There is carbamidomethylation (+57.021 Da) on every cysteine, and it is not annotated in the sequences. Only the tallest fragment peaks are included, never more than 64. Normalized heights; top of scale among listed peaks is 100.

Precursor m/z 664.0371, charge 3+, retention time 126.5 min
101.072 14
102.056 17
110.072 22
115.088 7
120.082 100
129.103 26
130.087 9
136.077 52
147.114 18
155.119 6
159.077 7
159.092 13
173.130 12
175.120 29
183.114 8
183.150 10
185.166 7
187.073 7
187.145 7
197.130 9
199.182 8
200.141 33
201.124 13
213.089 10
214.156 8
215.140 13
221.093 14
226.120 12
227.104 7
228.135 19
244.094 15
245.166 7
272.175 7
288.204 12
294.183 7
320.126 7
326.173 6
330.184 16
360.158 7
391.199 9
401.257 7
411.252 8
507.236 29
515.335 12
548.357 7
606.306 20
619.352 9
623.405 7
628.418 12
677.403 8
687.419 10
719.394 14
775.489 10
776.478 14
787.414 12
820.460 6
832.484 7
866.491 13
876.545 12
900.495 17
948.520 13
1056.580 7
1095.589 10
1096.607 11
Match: YGAPQNLGPIINELVVHR
Posterior probability: 0.90
Runners-up: -
PTMs: none | Precursor error: +5.0 ppm | Share of listed intensity explained: 20% | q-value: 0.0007 | Protein match: Uncharacterized protein (CAALFM_C405160CA, A0A1D8PM89) | Residues: 88-105 | Precursor neutral mass: 1989.089 Da
Annotation: y(1) (175.12), y(3) (411.25), y(5) (623.41), y(7) (866.49), b(2) (221.09), immonium Q (101.07), immonium E (102.06), immonium H (110.07), immonium Y (136.08)

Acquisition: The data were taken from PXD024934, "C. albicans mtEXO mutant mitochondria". The sample comes from Candida albicans. Recorded for this sample: material: isolated mitochondria; extract: FASP trypsin digest. Digestion of the proteins employed trypsin. Recorded with HCD fragmentation (instrument: LTQ Orbitrap Elite).